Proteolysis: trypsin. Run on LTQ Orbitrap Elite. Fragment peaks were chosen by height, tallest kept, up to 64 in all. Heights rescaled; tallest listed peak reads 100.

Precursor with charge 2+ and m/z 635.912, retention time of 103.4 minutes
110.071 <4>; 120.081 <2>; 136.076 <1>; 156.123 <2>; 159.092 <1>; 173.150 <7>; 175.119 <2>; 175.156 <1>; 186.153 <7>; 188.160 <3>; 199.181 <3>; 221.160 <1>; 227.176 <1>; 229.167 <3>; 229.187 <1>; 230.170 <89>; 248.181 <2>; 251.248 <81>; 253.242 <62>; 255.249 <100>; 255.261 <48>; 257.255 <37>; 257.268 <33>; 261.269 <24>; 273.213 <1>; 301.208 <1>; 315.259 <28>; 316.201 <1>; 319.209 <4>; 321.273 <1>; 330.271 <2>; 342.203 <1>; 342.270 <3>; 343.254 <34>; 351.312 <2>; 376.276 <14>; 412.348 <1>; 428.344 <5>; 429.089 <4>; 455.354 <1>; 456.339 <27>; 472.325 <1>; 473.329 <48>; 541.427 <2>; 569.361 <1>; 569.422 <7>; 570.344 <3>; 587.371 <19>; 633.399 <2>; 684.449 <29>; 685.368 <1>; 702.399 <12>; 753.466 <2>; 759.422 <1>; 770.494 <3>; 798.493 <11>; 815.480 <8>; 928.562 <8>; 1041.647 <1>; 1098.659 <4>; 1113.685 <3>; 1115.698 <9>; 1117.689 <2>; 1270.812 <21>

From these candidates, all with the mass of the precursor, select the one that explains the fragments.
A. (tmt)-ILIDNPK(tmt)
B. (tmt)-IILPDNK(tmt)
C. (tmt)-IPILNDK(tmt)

A, (tmt)-ILIDNPK(tmt). Matched ions (b and y): 11 for A, 7 for B and 3 for C.

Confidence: firm, 99%
Identified fragments: 230.170 -> intact tag | 473.329 -> y2 | 343.254 -> b1 | 684.449 -> b4 | 315.259 -> a1 | 456.339 -> b2 | 1270.812 -> precursor | 587.371 -> y3 | 376.276 -> y1 | 702.399 -> y4 | 798.493 -> b5 | 928.562 -> y6 | 815.480 -> y5 | 569.422 -> b3 | 428.344 -> a2 | 770.494 -> a5 | 570.344 -> y3-NH3 | 541.427 -> a3 | 342.203 -> internal LID | 685.368 -> y4-NH3 | 569.361 -> y3-H2O